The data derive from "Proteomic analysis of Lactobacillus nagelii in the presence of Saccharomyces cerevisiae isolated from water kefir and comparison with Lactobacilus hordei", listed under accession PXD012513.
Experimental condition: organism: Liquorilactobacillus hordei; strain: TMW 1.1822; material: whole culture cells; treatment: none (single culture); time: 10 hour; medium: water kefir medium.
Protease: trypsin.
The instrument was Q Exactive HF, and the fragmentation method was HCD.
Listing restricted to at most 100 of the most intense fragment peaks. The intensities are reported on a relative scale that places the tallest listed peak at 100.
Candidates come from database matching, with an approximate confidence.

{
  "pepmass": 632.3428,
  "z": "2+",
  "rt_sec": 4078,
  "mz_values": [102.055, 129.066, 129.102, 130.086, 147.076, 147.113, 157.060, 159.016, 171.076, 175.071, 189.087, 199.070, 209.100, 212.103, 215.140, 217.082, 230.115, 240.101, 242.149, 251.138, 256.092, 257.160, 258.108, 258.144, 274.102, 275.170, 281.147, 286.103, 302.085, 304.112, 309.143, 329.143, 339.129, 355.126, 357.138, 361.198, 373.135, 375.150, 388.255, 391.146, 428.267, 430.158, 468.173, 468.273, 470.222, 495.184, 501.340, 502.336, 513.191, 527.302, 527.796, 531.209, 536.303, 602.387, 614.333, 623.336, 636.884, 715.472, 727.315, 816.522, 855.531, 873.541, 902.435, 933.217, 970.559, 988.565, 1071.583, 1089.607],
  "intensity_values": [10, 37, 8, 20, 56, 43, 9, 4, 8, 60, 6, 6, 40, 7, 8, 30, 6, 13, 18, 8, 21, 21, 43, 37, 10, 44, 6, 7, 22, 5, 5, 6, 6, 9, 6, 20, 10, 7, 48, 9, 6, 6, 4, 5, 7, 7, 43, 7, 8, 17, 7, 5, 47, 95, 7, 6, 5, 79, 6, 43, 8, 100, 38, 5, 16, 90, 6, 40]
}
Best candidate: SSTDGTLTLLQK, probability 0.99
Mods: none
Elemental formula: C53H94N14O21
Backbone bonds with an ion: 10 of 11
Protein match: 6-phosphogluconolactonase (BSQ49_03305, A0A3Q8CCM1)
Species: Liquorilactobacillus hordei
Order not shown by the fragments: none
Assigned peaks: 129.10 = y1-H2O, 130.09 = y1-NH3, 147.08 = a2, 147.11 = y1, 157.06 = b2-H2O, 171.08 = ST-H2O internal, 175.07 = b2, 189.09 = ST internal, 199.07 = TD-H2O internal, 215.14 = TL internal, 217.08 = TD internal, 242.15 = LQ internal, 256.09 = TDG-H2O internal, 257.16 = y2-H2O, 258.11 = b3-H2O, 258.14 = y2-NH3, 274.10 = TDG internal, 275.17 = y2, 286.10 = STD-H2O internal, 304.11 = STD internal, 373.14 = b4-H2O, 375.15 = TDGT internal, 388.26 = y3, 391.15 = b4, 428.27 = y8-H2O++, 430.16 = b5-H2O, 501.34 = y4, 531.21 = b6-H2O, 536.30 = y10-H2O++, 602.39 = y5, 623.34 = precursor-H2O++, 715.47 = y6, 816.52 = y7, 855.53 = y8-H2O, 873.54 = y8, 970.56 = y9-H2O, 988.57 = y9, 1089.61 = y10